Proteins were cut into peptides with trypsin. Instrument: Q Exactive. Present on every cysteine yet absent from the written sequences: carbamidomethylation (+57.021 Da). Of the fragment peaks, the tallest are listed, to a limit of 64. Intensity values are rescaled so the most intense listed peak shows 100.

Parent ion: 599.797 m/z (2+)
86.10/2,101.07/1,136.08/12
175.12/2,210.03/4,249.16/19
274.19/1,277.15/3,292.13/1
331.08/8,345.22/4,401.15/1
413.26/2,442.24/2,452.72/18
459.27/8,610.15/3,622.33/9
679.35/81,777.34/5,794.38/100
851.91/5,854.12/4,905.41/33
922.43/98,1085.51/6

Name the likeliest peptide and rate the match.
LYQDGYNAVR (prob. 99%)

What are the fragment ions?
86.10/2 immonium L/I,101.07/1 immonium Q,136.08/12 immonium Y
175.12/2 y1,210.03/4 ?,249.16/19 a2
274.19/1 y2,277.15/3 b2,292.13/1 int(YQ)
331.08/8 ?,345.22/4 y3,401.15/1 ?
413.26/2 ?,442.24/2 y4-NH3,452.72/18 y8-H2O^2
459.27/8 y4,610.15/3 ?,622.33/9 y5
679.35/81 y6,777.34/5 y7-NH3,794.38/100 y7
851.91/5 ?,854.12/4 ?,905.41/33 y8-NH3
922.43/98 y8,1085.51/6 y9

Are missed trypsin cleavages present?
None were missed.